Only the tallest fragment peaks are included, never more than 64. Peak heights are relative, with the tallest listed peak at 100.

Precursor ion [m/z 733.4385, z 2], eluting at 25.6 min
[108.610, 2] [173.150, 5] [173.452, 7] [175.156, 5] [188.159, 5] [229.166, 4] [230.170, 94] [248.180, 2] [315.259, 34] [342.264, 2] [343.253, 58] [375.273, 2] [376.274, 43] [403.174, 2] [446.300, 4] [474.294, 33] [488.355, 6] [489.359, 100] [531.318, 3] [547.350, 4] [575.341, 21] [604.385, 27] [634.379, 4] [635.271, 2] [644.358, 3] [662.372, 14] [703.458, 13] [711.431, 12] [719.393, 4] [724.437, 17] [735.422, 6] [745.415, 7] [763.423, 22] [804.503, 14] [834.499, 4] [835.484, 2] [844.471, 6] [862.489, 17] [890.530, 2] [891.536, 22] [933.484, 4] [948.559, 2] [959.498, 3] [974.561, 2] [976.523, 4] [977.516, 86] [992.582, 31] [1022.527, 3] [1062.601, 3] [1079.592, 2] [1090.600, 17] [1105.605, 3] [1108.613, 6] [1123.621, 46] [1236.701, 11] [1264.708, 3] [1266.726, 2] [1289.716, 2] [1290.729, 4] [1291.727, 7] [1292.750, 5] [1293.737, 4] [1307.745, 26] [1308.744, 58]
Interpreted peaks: 376.274 (y1) | 489.359 (y2) | 604.385 (y3) | 703.458 (y4) | 804.503 (y5) | 891.536 (y6) | 992.582 (y7) | 1123.621 (y8) | 343.253 (b1) | 474.294 (b2) | 575.341 (b3) | 662.372 (b4) | 763.423 (b5) | 862.489 (b6) | 977.516 (b7) | 1090.600 (b8) | 974.561 (y7-H2O) | 1105.605 (y8-H2O) | 644.358 (b4-H2O) | 745.415 (b5-H2O) | 844.471 (b6-H2O) | 959.498 (b7-H2O) | 315.259 (a1) | 446.300 (a2) | 547.350 (a3) | 634.379 (a4) | 735.422 (a5) | 834.499 (a6) | 1062.601 (a8) | 724.437 (parent-H2O^2) | 230.170 (intact tag)
Match: (+229.16)-IMTSTVDIK(+229.16), probability 0.99
Modified residues: a TMT 6/10/11-plex tag on the N-terminus and a TMT 6/10/11-plex tag on K9 | Formula: C59[13C]8H118N12[15N]2O19S | Theoretical neutral mass: 1464.8627 Da | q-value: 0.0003 | Neutral mass: 1464.862 Da | Residues the ladder does not order: none

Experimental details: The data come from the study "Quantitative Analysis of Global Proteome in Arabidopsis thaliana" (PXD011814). Biological source: Arabidopsis thaliana. Digestion of the proteins employed trypsin. Run on Q Exactive, fragmented with HCD.